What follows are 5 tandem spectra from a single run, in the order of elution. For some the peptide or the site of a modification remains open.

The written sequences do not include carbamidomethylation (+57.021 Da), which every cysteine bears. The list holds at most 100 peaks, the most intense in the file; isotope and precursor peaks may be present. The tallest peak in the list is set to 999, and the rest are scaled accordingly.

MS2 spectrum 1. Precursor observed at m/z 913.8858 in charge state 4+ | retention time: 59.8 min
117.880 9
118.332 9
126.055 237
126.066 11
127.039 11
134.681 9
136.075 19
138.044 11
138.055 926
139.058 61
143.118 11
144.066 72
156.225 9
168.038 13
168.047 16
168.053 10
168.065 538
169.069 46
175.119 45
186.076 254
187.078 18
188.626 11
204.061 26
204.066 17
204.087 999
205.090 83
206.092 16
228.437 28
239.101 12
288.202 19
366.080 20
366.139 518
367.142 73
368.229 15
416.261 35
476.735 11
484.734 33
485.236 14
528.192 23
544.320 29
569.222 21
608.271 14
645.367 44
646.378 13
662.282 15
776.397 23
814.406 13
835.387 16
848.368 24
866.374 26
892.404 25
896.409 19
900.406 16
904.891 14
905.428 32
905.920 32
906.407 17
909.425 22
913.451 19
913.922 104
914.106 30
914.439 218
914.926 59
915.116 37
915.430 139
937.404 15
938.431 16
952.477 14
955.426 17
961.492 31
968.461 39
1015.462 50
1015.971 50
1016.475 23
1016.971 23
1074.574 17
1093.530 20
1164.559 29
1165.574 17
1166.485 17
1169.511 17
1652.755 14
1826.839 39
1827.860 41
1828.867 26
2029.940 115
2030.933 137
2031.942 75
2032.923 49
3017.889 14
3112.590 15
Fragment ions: 138.055 -> HexNAc fragment oxonium; 139.058 -> HexNAc fragment oxonium isotope; 144.066 -> HexNAc fragment oxonium; 168.065 -> HexNAc-2H2O oxonium; 169.069 -> HexNAc-2H2O oxonium isotope; 175.119 -> y1; 186.076 -> HexNAc-H2O oxonium; 187.078 -> HexNAc-H2O oxonium isotope; 204.087 -> HexNAc oxonium; 205.090 -> HexNAc oxonium isotope; 206.092 -> HexNAc oxonium 2nd isotope; 288.202 -> y2; 366.139 -> HexHexNAc oxonium; 367.142 -> HexHexNAc oxonium isotope; 416.261 -> y3; 528.192 -> Hex2HexNAc oxonium; 544.320 -> y4; 645.367 -> y5; 776.397 -> y6; 848.368 -> b8-H2O; 866.374 -> b8; 937.404 -> b9; 961.492 -> y8; 1015.462 -> Y1²⁺; 1015.971 -> Y1²⁺ isotope; 1016.475 -> Y1²⁺ 2nd isotope; 1016.971 -> Y1²⁺ 3rd isotope; 1074.574 -> y9; 1652.755 -> b15; 1826.839 -> Y0; 2029.940 -> Y1; 2030.933 -> Y1 isotope; 2031.942 -> Y1 2nd isotope
Call: GTFTDCALAN(HexNAc5Hex5)MTQQIR [strong]

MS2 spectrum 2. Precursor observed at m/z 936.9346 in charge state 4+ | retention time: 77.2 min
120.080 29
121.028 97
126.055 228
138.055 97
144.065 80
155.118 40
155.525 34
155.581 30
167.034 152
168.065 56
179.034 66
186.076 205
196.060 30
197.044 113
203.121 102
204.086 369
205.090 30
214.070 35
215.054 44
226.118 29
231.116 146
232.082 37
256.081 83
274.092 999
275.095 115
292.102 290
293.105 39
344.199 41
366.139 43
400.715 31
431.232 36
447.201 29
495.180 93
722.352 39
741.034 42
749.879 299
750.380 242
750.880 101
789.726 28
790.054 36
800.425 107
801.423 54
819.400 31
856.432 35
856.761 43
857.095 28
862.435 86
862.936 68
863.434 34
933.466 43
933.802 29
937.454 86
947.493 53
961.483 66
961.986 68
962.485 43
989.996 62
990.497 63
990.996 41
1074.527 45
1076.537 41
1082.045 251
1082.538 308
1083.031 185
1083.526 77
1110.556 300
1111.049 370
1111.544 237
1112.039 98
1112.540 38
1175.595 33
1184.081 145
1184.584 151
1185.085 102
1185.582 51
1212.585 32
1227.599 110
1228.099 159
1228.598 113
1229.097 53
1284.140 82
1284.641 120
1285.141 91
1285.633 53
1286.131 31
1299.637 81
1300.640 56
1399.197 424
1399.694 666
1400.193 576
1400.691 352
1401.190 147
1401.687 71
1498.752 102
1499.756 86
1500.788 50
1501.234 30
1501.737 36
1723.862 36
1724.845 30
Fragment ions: 120.080 -> immonium F; 138.055 -> HexNAc fragment oxonium; 144.065 -> HexNAc fragment oxonium; 168.065 -> HexNAc-2H2O oxonium; 186.076 -> HexNAc-H2O oxonium; 203.121 -> a2; 204.086 -> HexNAc oxonium; 205.090 -> HexNAc oxonium isotope; 226.118 -> PQ internal; 231.116 -> b2; 274.092 -> NeuAc-H2O oxonium; 275.095 -> NeuAc-H2O oxonium isotope; 292.102 -> NeuAc oxonium; 293.105 -> NeuAc oxonium isotope; 344.199 -> b3; 366.139 -> HexHexNAc oxonium; 400.715 -> y7²⁺; 431.232 -> b4; 749.879 -> y13²⁺; 750.380 -> y13²⁺ isotope; 750.880 -> y13²⁺ 2nd isotope; 789.726 -> y22³⁺; 790.054 -> y22³⁺ isotope; 800.425 -> y7; 801.423 -> y7 isotope; 856.432 -> y24³⁺; 856.761 -> y24³⁺ isotope; 857.095 -> y24³⁺ 2nd isotope; 862.435 -> y15²⁺; 862.936 -> y15²⁺ isotope; 863.434 -> y15²⁺ 2nd isotope; 947.493 -> y8; 961.483 -> y17²⁺; 961.986 -> y17²⁺ isotope; 962.485 -> y17²⁺ 2nd isotope; 989.996 -> y18²⁺; 990.497 -> y18²⁺ isotope; 990.996 -> y18²⁺ 2nd isotope; 1074.527 -> b11; 1076.537 -> y9; 1082.045 -> y20²⁺; 1082.538 -> y20²⁺ isotope; 1083.031 -> y20²⁺ 2nd isotope; 1083.526 -> y20²⁺ 3rd isotope; 1110.556 -> y21²⁺; 1111.049 -> y21²⁺ isotope; 1111.544 -> y21²⁺ 2nd isotope; 1112.039 -> y21²⁺ 3rd isotope; 1175.595 -> y10; 1184.081 -> y22²⁺; 1184.584 -> y22²⁺ isotope; 1185.085 -> y22²⁺ 2nd isotope; 1185.582 -> y22²⁺ 3rd isotope; 1227.599 -> y23²⁺; 1228.099 -> y23²⁺ isotope; 1228.598 -> y23²⁺ 2nd isotope; 1229.097 -> y23²⁺ 3rd isotope; 1284.140 -> y24²⁺; 1284.641 -> y24²⁺ isotope; 1285.141 -> y24²⁺ 2nd isotope; 1285.633 -> y24²⁺ 3rd isotope; 1299.637 -> b13; 1300.640 -> b13 isotope; 1399.197 -> Y0²⁺; 1399.694 -> Y0²⁺ isotope; 1400.193 -> Y0²⁺ 2nd isotope; 1400.691 -> Y0²⁺ 3rd isotope; 1498.752 -> y13; 1499.756 -> y13 isotope; 1723.862 -> y15
Call: VMLSFGPSGPTPQPPEVEFPSSRPEK with O-linked sugar of composition HexNAc1Hex1NeuAc2 (+947.323 Da); the site is not settled [strong]

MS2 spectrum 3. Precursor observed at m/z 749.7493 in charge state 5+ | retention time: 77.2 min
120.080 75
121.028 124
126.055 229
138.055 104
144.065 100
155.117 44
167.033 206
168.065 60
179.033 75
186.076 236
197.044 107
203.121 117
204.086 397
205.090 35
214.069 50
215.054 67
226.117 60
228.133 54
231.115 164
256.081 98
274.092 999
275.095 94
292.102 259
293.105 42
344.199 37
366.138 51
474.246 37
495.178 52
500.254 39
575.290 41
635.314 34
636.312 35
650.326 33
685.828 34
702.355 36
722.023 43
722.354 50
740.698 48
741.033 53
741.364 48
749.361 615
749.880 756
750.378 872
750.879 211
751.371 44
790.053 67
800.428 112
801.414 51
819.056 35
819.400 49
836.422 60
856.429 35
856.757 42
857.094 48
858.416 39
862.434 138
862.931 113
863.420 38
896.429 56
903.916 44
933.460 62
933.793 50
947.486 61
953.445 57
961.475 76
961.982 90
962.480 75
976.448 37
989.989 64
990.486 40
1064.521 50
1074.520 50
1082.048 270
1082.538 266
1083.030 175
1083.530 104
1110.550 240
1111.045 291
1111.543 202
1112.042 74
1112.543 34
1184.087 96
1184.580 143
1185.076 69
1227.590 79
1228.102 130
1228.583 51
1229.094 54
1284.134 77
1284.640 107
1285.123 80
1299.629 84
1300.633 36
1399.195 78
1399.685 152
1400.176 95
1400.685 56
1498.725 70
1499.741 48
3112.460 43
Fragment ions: 120.080 -> immonium F; 138.055 -> HexNAc fragment oxonium; 144.065 -> HexNAc fragment oxonium; 168.065 -> HexNAc-2H2O oxonium; 186.076 -> HexNAc-H2O oxonium; 203.121 -> a2; 204.086 -> HexNAc oxonium; 205.090 -> HexNAc oxonium isotope; 226.117 -> PQ internal; 231.115 -> b2; 274.092 -> NeuAc-H2O oxonium; 275.095 -> NeuAc-H2O oxonium isotope; 292.102 -> NeuAc oxonium; 293.105 -> NeuAc oxonium isotope; 344.199 -> b3; 366.138 -> HexHexNAc oxonium; 474.246 -> y8²⁺; 500.254 -> y13³⁺; 575.290 -> y15³⁺; 635.314 -> b6; 740.698 -> y21³⁺; 741.033 -> y21³⁺ isotope; 741.364 -> y21³⁺ 2nd isotope; 800.428 -> y7; 856.429 -> y24³⁺; 856.757 -> y24³⁺ isotope; 857.094 -> y24³⁺ 2nd isotope; 858.416 -> b9-H2O; 862.434 -> y15²⁺; 862.931 -> y15²⁺ isotope; 947.486 -> y8; 961.475 -> y17²⁺; 961.982 -> y17²⁺ isotope; 962.480 -> y17²⁺ 2nd isotope; 989.989 -> y18²⁺; 990.486 -> y18²⁺ isotope; 1074.520 -> b11; 1082.048 -> y20²⁺; 1110.550 -> y21²⁺; 1111.045 -> y21²⁺ isotope; 1111.543 -> y21²⁺ 2nd isotope; 1112.042 -> y21²⁺ 3rd isotope; 1184.087 -> y22²⁺; 1184.580 -> y22²⁺ isotope; 1185.076 -> y22²⁺ 2nd isotope; 1227.590 -> y23²⁺; 1228.102 -> y23²⁺ isotope; 1284.134 -> y24²⁺; 1284.640 -> y24²⁺ isotope; 1299.629 -> b13; 1300.633 -> b13 isotope; 1399.195 -> Y0²⁺; 1399.685 -> Y0²⁺ isotope; 1400.176 -> Y0²⁺ 2nd isotope; 1400.685 -> Y0²⁺ 3rd isotope; 1498.725 -> y13
Call: VMLSFGPSGPTPQPPEVEFPSSRPEK + O-linked sugar of composition HexNAc1Hex1NeuAc2 (+947.323 Da) (site open) [strong]

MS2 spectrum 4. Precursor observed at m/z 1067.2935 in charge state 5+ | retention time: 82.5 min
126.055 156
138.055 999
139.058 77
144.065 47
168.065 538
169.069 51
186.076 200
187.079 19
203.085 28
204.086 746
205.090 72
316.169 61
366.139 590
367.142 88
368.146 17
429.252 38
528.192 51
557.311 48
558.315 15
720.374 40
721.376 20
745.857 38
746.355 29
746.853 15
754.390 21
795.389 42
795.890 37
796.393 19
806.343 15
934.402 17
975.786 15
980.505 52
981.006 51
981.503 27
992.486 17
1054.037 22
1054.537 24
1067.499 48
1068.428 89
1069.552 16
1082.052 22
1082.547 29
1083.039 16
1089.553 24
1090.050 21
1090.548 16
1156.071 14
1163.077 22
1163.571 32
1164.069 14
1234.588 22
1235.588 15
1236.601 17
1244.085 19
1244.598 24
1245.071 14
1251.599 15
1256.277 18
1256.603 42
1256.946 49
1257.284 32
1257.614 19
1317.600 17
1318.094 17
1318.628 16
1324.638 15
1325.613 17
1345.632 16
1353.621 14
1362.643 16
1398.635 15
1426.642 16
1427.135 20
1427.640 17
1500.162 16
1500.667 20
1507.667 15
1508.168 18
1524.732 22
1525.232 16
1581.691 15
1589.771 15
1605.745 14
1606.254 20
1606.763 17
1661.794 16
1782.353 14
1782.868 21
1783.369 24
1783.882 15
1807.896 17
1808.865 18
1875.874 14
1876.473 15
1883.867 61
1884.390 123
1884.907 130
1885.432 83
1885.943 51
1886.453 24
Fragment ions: none
Call: unassigned

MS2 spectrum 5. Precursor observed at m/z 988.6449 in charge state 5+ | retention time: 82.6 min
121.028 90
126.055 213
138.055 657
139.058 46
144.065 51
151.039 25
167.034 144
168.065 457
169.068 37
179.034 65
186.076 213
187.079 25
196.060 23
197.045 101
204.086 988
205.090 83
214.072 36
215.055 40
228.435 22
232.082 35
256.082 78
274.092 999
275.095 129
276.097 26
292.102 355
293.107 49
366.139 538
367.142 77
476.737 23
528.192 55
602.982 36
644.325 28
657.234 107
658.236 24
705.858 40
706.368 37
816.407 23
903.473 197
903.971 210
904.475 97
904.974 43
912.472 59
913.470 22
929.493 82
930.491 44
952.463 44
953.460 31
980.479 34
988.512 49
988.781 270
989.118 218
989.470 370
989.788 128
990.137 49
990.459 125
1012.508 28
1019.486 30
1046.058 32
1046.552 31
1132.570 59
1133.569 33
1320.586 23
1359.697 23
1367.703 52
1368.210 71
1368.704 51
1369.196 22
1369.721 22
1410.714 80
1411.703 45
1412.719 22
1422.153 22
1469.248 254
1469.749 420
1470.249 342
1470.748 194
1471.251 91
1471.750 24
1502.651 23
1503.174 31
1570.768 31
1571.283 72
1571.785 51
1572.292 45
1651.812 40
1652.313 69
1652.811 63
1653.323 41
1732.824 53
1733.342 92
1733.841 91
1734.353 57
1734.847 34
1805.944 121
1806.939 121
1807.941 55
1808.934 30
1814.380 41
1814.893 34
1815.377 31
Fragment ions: 138.055 -> HexNAc fragment oxonium; 139.058 -> HexNAc fragment oxonium isotope; 144.065 -> HexNAc fragment oxonium; 168.065 -> HexNAc-2H2O oxonium; 169.068 -> HexNAc-2H2O oxonium isotope; 186.076 -> HexNAc-H2O oxonium; 187.079 -> HexNAc-H2O oxonium isotope; 204.086 -> HexNAc oxonium; 205.090 -> HexNAc oxonium isotope; 274.092 -> NeuAc-H2O oxonium; 275.095 -> NeuAc-H2O oxonium isotope; 276.097 -> NeuAc-H2O oxonium 2nd isotope; 292.102 -> NeuAc oxonium; 293.107 -> NeuAc oxonium isotope; 366.139 -> HexHexNAc oxonium; 367.142 -> HexHexNAc oxonium isotope; 528.192 -> Hex2HexNAc oxonium; 644.325 -> b6; 657.234 -> HexHexNAcNeuAc oxonium; 658.236 -> HexHexNAcNeuAc oxonium isotope; 705.858 -> y13²⁺; 816.407 -> b8; 903.473 -> y17²⁺; 903.971 -> y17²⁺ isotope; 904.475 -> y17²⁺ 2nd isotope; 904.974 -> y17²⁺ 3rd isotope; 912.472 -> b9-NH3; 913.470 -> b9-NH3 isotope; 929.493 -> b9; 930.491 -> b9 isotope; 1012.508 -> y9; 1046.058 -> y20²⁺; 1046.552 -> y20²⁺ isotope; 1367.703 -> Y0²⁺; 1368.210 -> Y0²⁺ isotope; 1368.704 -> Y0²⁺ 2nd isotope; 1369.196 -> Y0²⁺ 3rd isotope; 1410.714 -> y13; 1469.248 -> Y1²⁺; 1469.749 -> Y1²⁺ isotope; 1470.249 -> Y1²⁺ 2nd isotope; 1470.748 -> Y1²⁺ 3rd isotope; 1570.768 -> Y2²⁺; 1571.283 -> Y2²⁺ isotope; 1571.785 -> Y2²⁺ 2nd isotope; 1572.292 -> Y2²⁺ 3rd isotope; 1651.812 -> Y3²⁺; 1652.313 -> Y3²⁺ isotope; 1652.811 -> Y3²⁺ 2nd isotope; 1653.323 -> Y3²⁺ 3rd isotope; 1732.824 -> Y4²⁺; 1805.944 -> y17; 1806.939 -> y17 isotope; 1807.941 -> y17 2nd isotope; 1808.934 -> y17 3rd isotope
Call: ISDTN(HexNAc4Hex5NeuAc2)ITAIPQGLPTSISELHLDGNK [strong]

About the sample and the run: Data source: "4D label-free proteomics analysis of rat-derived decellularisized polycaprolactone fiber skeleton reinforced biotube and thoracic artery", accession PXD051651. Organism: Rattus norvegicus. Conditions of this sample: material: decellularized polycaprolactone fiber reinforced biotube. Proteins were proteolysed with trypsin. Acquisition details: instrument Orbitrap Fusion, fragmentation HCD.